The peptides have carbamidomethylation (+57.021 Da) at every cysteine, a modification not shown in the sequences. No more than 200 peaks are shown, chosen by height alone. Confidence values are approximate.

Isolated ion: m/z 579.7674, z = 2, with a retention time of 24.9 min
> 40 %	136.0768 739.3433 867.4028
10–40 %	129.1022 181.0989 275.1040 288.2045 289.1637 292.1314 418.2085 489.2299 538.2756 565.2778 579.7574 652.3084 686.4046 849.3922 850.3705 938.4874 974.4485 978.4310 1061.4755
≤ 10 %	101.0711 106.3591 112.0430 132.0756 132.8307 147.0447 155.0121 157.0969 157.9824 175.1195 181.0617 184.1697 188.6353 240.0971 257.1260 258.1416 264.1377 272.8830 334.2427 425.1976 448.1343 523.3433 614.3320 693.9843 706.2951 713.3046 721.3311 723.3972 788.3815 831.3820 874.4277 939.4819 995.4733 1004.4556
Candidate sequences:
- YQQSSFEGGR | 0.99
Theoretical neutral mass: 1157.5102 Da; Mass error: +8.7 ppm; Intensity explained: 63%; Cleavages seen: 7 of 9; Measured neutral mass: 1157.520 Da; Order taken from the database: Y1-Q2
Annotation: 867.4028 is y8, 136.0768 is immonium Y, 739.3433 is y7, 292.1314 is b2, 850.3705 is y8-NH3, 978.4310 is y9-NH3, 289.1637 is y3, 652.3084 is y6, 849.3922 is y8-H2O, 275.1040 is b2-NH3, 489.2299 is y9-H2O++, 565.2778 is y5, 418.2085 is y4, 175.1195 is y1, 425.1976 is y8-H2O++, 721.3311 is y7-H2O, 264.1377 is a2, 257.1260 is internal QQ, 101.0711 is immonium Q
Probable second peptide in the scan: RPAVVYIGSAGKPHER/3 at m/z 579.66, with 523.3433 is b5, 538.2756 is y4, 686.4046 is b6, 723.3972 is y6, 938.4874 is y9

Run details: The proteins underwent trypsin digestion. Mass spectrometer: Orbitrap Fusion Lumos. Fragmentation method: HCD.